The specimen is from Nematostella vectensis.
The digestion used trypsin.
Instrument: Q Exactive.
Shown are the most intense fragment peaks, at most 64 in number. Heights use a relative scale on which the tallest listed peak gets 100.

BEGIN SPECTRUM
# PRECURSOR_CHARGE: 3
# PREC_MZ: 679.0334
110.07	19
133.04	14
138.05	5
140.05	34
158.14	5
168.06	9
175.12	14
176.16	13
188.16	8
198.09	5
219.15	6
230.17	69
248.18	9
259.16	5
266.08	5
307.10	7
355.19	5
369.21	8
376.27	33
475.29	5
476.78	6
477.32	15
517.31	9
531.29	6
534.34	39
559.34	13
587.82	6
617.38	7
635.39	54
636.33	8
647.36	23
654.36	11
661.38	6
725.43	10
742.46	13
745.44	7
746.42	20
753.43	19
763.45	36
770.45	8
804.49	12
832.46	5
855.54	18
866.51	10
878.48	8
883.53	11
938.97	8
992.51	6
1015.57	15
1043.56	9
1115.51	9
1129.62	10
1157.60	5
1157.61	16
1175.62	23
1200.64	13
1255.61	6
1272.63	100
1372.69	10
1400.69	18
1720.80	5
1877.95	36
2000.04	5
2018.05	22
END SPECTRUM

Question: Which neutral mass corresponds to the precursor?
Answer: Result 2034.078 Da; calc: (m/z − 1.00728) × 3.

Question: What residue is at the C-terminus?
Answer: That is lysine (K).

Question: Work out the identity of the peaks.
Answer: 1272.63 b9, 230.17 cleaved tag, 635.39 y4, 534.34 y3, 763.45 y5, 376.27 y1, 746.42 y5-17, 753.43 b5-17, 1400.69 b10, 855.54 a6, 1157.61 b8, 1015.57 a7, 477.32 y2, 133.04 imm. C(cam), 742.46 a5, 654.36 b4-17, 883.53 b6, 1129.62 a8, 866.51 b6-17, 1372.69 a10, 1043.56 b7, 517.31 b2, 878.48 y6, 770.45 b5, 617.38 y4-18, 745.44 y5-18, 1255.61 b9-17, 992.51 y7, 259.16 b2^2

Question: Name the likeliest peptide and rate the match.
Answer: (tmt)-MRPGVIC(cam)NN(deam)QTGTK(tmt)
Estimated confidence: 99%

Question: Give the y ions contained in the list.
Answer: y1, y2, y3, y4, y5, y6 and y7.